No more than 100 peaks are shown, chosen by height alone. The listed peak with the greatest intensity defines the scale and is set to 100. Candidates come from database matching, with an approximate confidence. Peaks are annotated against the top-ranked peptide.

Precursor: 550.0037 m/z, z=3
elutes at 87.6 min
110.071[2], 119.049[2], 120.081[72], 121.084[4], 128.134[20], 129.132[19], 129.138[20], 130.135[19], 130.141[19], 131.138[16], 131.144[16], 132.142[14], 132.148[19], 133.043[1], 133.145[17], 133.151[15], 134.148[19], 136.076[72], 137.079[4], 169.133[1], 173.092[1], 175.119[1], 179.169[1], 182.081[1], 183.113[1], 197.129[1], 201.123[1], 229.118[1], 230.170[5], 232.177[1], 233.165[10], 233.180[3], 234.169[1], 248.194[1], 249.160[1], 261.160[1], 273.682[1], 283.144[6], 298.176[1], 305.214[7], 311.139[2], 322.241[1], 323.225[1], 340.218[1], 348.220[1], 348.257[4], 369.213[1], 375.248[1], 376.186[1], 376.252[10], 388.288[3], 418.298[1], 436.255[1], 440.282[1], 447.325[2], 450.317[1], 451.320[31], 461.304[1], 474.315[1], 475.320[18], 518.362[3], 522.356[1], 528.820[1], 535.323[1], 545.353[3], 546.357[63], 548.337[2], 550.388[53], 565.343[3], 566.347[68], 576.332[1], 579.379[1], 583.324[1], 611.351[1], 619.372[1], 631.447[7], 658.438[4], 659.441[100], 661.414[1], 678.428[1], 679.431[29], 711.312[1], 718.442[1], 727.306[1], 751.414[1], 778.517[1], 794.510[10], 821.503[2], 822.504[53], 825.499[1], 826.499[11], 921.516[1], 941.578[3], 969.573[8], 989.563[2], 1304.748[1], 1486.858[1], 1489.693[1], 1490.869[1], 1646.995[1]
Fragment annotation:
451.320  y1
566.347  y2
679.431  y3
340.218  y3 2+
826.499  y4
989.563  y5
376.252  b1
475.320  b2
546.357  b3
659.441  b4
822.504  b5
969.573  b6
548.337  y2-H2O
661.414  y3-H2O
348.257  a1
447.325  a2
518.362  a3
631.447  a4
794.510  a5
941.578  a6
201.123  ID-CO internal
229.118  ID internal
233.165  FI-CO internal
261.160  FI internal
283.144  YF-CO internal
311.139  YF internal
376.186  FID internal
120.081  Imm-F
136.076  Imm-Y
305.214  tag ion
128.134  reporter ion
129.132  reporter ion
129.138  reporter ion
130.135  reporter ion
130.141  reporter ion
131.138  reporter ion
131.144  reporter ion
132.142  reporter ion
132.148  reporter ion
133.145  reporter ion
133.151  reporter ion
134.148  reporter ion
121.084  Imm-F isotope
137.079  Imm-Y isotope
234.169  FI-CO internal isotope
Rank 1: [TMTpro]-AVALYFIDK[TMTpro]
Assignment confidence: 0.99
Modifications: a TMTpro tag on the N-terminus and a TMTpro tag on K9
Chemical formula: C67[13C]14H128N12[15N]4O19
Theoretical neutral mass: 1646.9893 Da
Precursor error: -0.0 ppm
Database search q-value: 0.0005
Observed mass: 1646.989 Da

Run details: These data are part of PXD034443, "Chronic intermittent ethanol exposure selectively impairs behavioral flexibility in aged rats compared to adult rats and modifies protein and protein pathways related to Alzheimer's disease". Origin (species): Rattus norvegicus. Conditions of this sample: material: hippocampus; time: aged (70 weeks old at start); tmt mix: ethanol gavage and water gavage rats; fraction: 5. Enzyme: trypsin. Instrument used: Q Exactive HF.